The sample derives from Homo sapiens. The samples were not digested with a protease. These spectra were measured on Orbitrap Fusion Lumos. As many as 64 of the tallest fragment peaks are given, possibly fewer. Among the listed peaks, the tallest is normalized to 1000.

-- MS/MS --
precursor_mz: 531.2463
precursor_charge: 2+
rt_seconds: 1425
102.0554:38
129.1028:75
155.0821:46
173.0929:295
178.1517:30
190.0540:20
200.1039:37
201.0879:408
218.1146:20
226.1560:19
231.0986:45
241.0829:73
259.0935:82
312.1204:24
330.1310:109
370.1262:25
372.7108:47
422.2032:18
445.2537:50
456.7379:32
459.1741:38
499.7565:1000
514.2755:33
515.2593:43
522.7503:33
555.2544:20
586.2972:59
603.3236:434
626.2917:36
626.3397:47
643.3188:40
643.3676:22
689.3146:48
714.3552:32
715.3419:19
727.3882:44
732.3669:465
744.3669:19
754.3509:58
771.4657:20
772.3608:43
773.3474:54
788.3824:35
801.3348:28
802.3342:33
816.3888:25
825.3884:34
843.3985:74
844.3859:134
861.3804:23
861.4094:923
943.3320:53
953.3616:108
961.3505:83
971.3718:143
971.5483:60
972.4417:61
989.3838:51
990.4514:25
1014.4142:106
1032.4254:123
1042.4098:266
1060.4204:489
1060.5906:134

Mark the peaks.
102.0554 imm E, 173.0929 a2, 200.1039 y2-18, 201.0879 b2, 218.1146 y2, 231.0986 int(EE-28), 241.0829 int(EE-18), 259.0935 int(EE), 312.1204 b3-18, 330.1310 b3, 422.2032 y8-18^2+, 445.2537 y4, 459.1741 b4, 514.2755 y5-18, 515.2593 y5-17, 586.2972 y6-17, 603.3236 y6, 714.3552 y7-18, 715.3419 y7-17, 732.3669 y7, 773.3474 b7, 816.3888 a8, 843.3985 y8-18, 844.3859 b8, 861.4094 y8, 972.4417 b9, 990.4514 y9

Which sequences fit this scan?
1. AEEEASRAQA (99%)

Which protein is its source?
Myosin-14 (MYH14, Q7Z406), residues 1906 to 1915.

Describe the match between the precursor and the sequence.
Error in ppm: -0.4 (calculated m/z 531.2465).

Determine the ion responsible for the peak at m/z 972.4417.
m/z 972.4417 is b9: the first 9 residues (AEEEASRAQ), charge 1+.